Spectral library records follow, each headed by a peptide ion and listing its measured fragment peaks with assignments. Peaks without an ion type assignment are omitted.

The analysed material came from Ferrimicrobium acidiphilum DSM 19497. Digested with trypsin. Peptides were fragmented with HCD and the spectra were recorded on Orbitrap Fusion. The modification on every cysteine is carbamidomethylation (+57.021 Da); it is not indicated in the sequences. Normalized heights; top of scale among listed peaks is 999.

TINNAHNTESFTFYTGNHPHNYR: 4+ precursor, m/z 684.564
187.144 543 a_2
215.139 118 b_2
221.129 49 int FT-CO
249.124 26 int FT
437.189 25 int NNAH
452.226 28 y_3
497.734 73 y_8 2+
532.743 35 b_10-H2O 2+
541.747 36 b_10 2+
548.258 196 y_9 2+
589.282 27 y_4
620.783 32 y_10-H2O 2+
629.789 405 y_10 2+
656.799 74 b_12-H2O 2+
665.803 32 b_12 2+
680.313 36 parent-NH3 4+
686.337 316 y_5
694.811 31 y_11-NH3 2+
703.323 362 y_11 2+
741.330 63 y_18 3+
744.840 30 y_12-H2O 2+
745.339 38 y_12-NH3 2+
753.847 309 y_12 2+
754.347 326 y_12 2+ isotope
765.008 43 y_19 3+
765.346 66 y_19 3+ isotope
803.024 52 y_20 3+
823.390 49 y_6
827.381 85 y_13 2+
841.039 529 y_21 3+
841.373 999 y_21 3+ isotope
861.891 33 y_14-H2O 2+
862.391 44 b_15-H2O 2+
870.896 151 y_14 2+
871.398 183 b_15 2+
878.733 34 y_22 3+
935.418 36 y_15 2+
935.916 50 y_15 2+ isotope
977.439 33 b_9-H2O
985.940 38 y_16 2+
986.439 55 y_16 2+ isotope
994.457 49 y_8
995.454 90 b_9
1042.960 64 y_17 2+
1043.464 89 y_17 2+ isotope
1064.474 82 b_10-H2O
1082.481 83 b_10
1095.504 51 y_9
1111.489 47 y_18 2+
1211.540 36 b_11-H2O
1229.542 37 b_11
1258.562 25 y_10
1312.590 35 b_12-H2O
ID confidence: 99%

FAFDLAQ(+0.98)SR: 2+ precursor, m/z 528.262
120.081 696 Imm-F
175.119 53 y_1
191.118 465 a_2
219.113 351 b_2
235.107 28 int FD-CO
245.126 12 y_2-NH3
262.151 131 y_2
263.103 75 int FD
288.161 14 y_5 2+
300.157 16 int DLA
334.141 35 int AFD
366.181 17 b_3
376.188 31 int FDL
391.194 88 y_3
447.222 30 int AFDL
462.231 273 y_4
481.211 36 b_4
575.316 452 y_5
690.343 541 y_6
819.400 25 y_7-H2O
837.411 999 y_7
908.449 308 y_8
ID confidence: 99%

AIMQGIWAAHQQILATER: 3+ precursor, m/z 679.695
157.134 304 a_2
175.119 47 y_1
185.128 122 b_2
260.107 115 int MQ
476.247 61 y_4
548.298 71 y_9 2+
583.820 77 y_10 2+
589.335 123 y_5
619.342 112 y_11 2+
702.421 63 y_6
712.379 498 y_12 2+
768.920 135 y_13 2+
788.916 72 y_14-NH3 2+
797.432 999 y_14 2+
852.454 99 y_15-H2O 2+
852.949 445 y_15-NH3 2+
861.463 271 y_15 2+
926.981 699 y_16 2+
958.532 152 y_8
1095.595 152 y_9
1166.626 97 y_10
ID confidence: 99%